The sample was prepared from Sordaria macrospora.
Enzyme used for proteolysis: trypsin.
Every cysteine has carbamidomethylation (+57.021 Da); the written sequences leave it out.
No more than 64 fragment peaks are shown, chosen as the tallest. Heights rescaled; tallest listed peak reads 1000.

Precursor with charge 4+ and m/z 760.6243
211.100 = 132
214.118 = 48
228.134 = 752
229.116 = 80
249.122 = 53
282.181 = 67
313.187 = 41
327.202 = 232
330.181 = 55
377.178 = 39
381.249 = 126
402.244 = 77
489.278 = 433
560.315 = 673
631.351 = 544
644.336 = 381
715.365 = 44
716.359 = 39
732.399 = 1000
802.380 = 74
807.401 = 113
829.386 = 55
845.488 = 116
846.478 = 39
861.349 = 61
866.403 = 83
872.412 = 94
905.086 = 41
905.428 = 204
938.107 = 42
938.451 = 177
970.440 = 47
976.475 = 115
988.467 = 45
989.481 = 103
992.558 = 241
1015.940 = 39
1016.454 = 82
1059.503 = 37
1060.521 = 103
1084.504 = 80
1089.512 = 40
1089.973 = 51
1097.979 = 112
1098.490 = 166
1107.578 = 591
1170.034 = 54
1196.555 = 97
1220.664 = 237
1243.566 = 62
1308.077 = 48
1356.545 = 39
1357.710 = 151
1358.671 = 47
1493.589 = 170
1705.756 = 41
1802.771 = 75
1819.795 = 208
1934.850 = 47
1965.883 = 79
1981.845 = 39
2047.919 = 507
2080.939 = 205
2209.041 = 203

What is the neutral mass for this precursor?
Using (m/z − 1.00728) × 4, the mass is 3038.468 Da.

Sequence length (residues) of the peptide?
Residues: 26.

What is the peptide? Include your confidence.
LNVVEFEKDDDTNYHIDFITAASNLR, confident

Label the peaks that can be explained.
214.118  int. NV
228.134  b2
229.116  int. VE
313.187  int. NVV
327.202  b3
402.244  y3
489.278  y4
560.315  y5
631.351  y6
715.365  y7-NH3
732.399  y7
845.488  y8
905.086  y23^3
938.107  y24^3
992.558  y9
1015.940  b17-NH3^2
1097.979  b18^2
1098.490  b18^2 M+1
1107.578  y10
1196.555  b20-NH3^2
1220.664  y11
1357.710  y12
1802.771  b15-NH3
1819.795  b15
2047.919  b17
2080.939  y18
2209.041  y19

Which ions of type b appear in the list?
b2, b3, b15, b17 and b18.

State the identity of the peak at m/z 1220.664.
m/z 1220.664 is due to y11, that is, the last 11 residues (IDFITAASNLR), charge 1+.

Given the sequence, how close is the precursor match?
The deviation from the calculated m/z of 760.6228 is +2.0 ppm.